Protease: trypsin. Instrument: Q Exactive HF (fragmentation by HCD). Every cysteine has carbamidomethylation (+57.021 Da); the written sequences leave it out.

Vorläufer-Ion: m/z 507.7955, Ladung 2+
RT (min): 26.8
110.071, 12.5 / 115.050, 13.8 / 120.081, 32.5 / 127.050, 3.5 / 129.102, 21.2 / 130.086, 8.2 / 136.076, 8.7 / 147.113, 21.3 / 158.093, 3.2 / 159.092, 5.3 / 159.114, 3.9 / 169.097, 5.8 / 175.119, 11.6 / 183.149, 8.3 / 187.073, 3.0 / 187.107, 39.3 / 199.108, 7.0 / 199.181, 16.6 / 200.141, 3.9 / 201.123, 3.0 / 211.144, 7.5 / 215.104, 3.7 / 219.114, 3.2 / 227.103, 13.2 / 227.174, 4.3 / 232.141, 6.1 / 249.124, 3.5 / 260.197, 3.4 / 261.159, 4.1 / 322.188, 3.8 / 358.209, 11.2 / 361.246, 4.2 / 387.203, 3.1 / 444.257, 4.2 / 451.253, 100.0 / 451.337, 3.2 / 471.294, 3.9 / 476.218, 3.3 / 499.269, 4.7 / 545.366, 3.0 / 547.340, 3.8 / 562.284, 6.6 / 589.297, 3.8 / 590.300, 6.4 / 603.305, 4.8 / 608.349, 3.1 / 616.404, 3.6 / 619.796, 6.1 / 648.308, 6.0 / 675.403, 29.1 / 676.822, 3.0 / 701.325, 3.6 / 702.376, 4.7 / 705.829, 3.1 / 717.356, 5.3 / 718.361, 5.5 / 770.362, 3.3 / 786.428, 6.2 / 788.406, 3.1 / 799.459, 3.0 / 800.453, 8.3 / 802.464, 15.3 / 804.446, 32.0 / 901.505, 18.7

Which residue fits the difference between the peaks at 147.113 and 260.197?
The residue matching the gap of 113.084 is leucine or isoleucine (L/I), residue mass 113.084.

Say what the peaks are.
y9²⁺ = 451.253; y8 = 804.446; y7 = 675.403; y1 = 147.113; y1-H2O = 129.102; y9 = 901.505; a2 = 183.149; y1-NH3 = 130.086; b2 = 211.144; y8-H2O = 786.428; y5 = 547.340; y2 = 260.197

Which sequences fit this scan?
LPEGALSSIK
Assignment confidence: firm